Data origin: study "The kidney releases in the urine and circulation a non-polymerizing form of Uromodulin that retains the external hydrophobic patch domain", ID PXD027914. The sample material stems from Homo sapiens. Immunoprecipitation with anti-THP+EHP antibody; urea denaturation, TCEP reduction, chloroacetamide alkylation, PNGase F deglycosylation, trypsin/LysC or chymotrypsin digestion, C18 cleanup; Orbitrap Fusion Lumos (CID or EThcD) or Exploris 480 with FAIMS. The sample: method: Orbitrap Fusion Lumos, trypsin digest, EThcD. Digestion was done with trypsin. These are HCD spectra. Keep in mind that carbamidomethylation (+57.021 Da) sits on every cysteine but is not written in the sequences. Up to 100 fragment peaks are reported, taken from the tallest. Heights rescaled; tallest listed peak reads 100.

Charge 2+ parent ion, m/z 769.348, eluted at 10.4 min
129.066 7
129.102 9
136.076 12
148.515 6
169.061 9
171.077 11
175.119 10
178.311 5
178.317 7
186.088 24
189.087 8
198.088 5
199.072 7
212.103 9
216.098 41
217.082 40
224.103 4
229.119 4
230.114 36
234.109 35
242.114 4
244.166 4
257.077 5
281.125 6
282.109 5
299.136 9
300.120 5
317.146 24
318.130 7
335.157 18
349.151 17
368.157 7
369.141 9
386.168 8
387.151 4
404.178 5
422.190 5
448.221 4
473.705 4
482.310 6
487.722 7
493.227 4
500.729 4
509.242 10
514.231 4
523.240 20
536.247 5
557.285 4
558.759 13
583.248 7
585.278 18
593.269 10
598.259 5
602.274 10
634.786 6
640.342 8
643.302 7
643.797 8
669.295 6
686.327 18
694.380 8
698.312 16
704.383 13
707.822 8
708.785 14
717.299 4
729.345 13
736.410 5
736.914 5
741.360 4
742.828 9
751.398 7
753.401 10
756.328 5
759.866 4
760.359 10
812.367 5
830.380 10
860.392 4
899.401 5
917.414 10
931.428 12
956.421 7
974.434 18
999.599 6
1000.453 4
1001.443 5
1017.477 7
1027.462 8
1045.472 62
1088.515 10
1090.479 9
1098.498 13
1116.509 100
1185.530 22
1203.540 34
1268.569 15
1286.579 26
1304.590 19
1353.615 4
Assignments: 234.109 y2, 335.157 y3, 422.190 y4, 493.227 y5, 1090.479 y12, 186.088 b2, 349.151 b3, 448.221 b4, 585.278 b5, 686.327 b6, 830.380 b8, 917.414 b9, 974.434 b10, 487.722 b10²⁺, 1045.472 b11, 523.240 b11²⁺, 1116.509 b12, 558.759 b12²⁺, 1203.540 b13, 602.274 b13²⁺, 1304.590 b14, 216.098 y2-H2O, 217.082 y2-NH3, 317.146 y3-H2O, 318.130 y3-NH3, 404.178 y4-H2O, 169.061 b2-NH3, 669.295 b6-NH3, 812.367 b8-H2O, 899.401 b9-H2O, 956.421 b10-H2O, 1027.462 b11-H2O, 514.231 b11-H2O²⁺, 1098.498 b12-H2O, 1185.530 b13-H2O, 593.269 b13-H2O²⁺, 1286.579 b14-H2O, 643.797 b14-H2O²⁺, 707.822 b15-H2O²⁺, 557.285 a5, 1017.477 a11, 1088.515 a12, 129.066 int. GA, 171.077 int. ST-H2O, 189.087 int. ST, 212.103 int. TQ-H2O, 230.114 int. TQ, 136.076 immonium Y
Peptide call: GQYVHTGSSGAASTQS
Conf.: 0.99
Matched intensity: 69% | Bonds covered: 12 of 15 | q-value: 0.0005 | Protein: Fructose-bisphosphate aldolase B (ALDOB, P05062) | Protein's organism: Homo sapiens | Cleavage: one end was not made by the enzyme